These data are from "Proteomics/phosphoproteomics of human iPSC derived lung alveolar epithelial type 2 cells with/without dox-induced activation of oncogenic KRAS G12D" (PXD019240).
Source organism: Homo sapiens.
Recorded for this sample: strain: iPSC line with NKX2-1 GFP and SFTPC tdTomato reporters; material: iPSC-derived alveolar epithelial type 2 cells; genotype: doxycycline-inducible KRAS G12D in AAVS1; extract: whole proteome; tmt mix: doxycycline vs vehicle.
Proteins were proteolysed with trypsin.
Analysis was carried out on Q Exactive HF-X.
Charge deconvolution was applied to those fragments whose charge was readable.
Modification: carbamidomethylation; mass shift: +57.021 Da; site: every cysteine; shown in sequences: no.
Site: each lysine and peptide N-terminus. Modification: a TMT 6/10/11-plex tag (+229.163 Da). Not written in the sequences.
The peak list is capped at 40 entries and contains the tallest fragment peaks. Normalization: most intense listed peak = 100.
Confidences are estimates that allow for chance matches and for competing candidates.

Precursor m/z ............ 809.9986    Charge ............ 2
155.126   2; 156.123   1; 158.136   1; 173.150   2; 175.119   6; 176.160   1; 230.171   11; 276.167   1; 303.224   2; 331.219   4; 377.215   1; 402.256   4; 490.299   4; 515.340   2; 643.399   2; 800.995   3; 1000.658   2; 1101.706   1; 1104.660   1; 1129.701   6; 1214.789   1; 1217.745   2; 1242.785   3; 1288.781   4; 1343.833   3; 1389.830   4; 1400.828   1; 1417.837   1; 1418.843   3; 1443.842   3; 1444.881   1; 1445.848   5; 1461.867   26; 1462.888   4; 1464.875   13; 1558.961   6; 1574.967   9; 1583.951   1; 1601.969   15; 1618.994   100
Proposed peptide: TALQKEITTR
P(correct): 99%
Also possible: nothing close
Error: +0.4 ppm | Share of listed intensity explained: 63% | Cleavages seen: 9 of 9 | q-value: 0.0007 | Protein: Epithelial cell adhesion molecule (EPCAM, P16422) | Species: Homo sapiens | Observed mass: 1617.983 Da
Identified fragments:
y1 175.119
y2 276.167
y3 377.215
y4 490.299
y7 1104.660
y8 1217.745
y9 1288.781
b1 331.219
b2 402.256
b3 515.340
b4 643.399
b5 1000.658
b6 1129.701
b7 1242.785
b8 1343.833
b9 1444.881
a1 303.224
a6 1101.706
a7 1214.789
precursor-H2O²⁺ 800.995
precursor 1618.994
whole tag 230.171